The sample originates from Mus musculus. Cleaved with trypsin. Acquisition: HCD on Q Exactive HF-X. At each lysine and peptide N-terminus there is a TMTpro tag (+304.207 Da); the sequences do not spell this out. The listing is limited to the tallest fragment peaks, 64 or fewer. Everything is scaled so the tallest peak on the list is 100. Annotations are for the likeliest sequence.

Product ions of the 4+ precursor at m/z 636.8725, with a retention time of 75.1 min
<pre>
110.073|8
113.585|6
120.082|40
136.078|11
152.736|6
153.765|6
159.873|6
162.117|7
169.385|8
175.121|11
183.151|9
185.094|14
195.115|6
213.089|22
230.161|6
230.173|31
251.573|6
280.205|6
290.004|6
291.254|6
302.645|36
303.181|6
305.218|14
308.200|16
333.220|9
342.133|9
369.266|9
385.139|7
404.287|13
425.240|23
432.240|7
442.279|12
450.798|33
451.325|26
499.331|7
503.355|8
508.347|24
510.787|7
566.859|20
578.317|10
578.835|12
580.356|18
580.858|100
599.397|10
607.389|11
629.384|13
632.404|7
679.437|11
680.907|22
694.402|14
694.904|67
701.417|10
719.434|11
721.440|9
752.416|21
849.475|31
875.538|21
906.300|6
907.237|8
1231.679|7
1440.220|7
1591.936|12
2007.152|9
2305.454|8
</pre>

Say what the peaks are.
451.325 = y1; 508.347 = y2; 752.416 = y4; 849.475 = y5; 425.240 = y5++; 578.835 = y8++; 369.266 = b1++; 450.798 = b2++; 580.858 = b4++; 629.384 = b5++; 694.904 = b6++; 308.200 = int PPL; 342.133 = int PDE; 136.078 = immonium Y; 305.218 = whole tag

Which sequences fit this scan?
KYPYPMPPLPDEGK [near certain, 99%]

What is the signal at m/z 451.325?
Peak at m/z 451.325, assigned y1: the last residue (K), charge 1+.

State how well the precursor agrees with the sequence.
A theoretical m/z of 636.8643 puts the error at +12.9 ppm.

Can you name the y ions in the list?
y1, y2, y4, y5 and y8.

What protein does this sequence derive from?
Disintegrin and metalloproteinase domain-containing protein 22 (Adam22, Q9R1V6), residues 877 to 890.